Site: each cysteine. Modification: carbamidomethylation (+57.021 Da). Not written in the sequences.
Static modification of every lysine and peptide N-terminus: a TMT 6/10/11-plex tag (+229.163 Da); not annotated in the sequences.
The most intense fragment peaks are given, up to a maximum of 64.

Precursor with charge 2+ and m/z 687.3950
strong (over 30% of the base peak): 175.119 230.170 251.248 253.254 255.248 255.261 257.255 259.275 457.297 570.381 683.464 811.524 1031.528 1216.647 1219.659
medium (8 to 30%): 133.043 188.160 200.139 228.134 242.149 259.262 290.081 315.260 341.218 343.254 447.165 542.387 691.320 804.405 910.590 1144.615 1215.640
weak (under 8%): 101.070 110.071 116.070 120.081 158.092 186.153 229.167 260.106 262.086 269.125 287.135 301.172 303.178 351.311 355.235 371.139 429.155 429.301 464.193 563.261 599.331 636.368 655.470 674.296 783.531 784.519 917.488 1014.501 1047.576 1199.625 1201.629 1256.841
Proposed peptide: LNLLQVCER
Probability: 99%
Alternatives: -
PTMs: only the fixed ones; Calculated monoisotopic mass: 1372.7700 Da; Precursor error: +4.0 ppm; Cleavages seen: 7 of 8; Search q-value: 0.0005
Assigned peaks: 230.170 cleaved tag, 570.381 b(3), 683.464 b(4), 457.297 b(2), 175.119 y(1), 1031.528 y(8), 811.524 b(5), 542.387 a(3), 343.254 b(1), 315.260 a(1), 804.405 y(6), 447.165 y(3)-NH3, 341.218 int. NLL, 691.320 y(5), 133.043 imm C(cam), 910.590 b(6), 287.135 y(2)-NH3, 101.070 imm Q, 464.193 y(3), 158.092 y(1)-NH3, 917.488 y(7), 563.261 y(4), 783.531 a(5), 1014.501 y(8)-NH3, 355.235 int. LLQ, 655.470 a(4), 429.301 a(2), 674.296 y(5)-NH3

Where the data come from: Species: Mytilus galloprovincialis. Sample conditions: run type: fraction series; material: hemocytes; tmt mix: 5 control and 5 Vibrio splendidus infected pools; fraction: high pH fraction 6. Proteins were subjected to digestion with trypsin. MS used: LTQ Orbitrap Elite.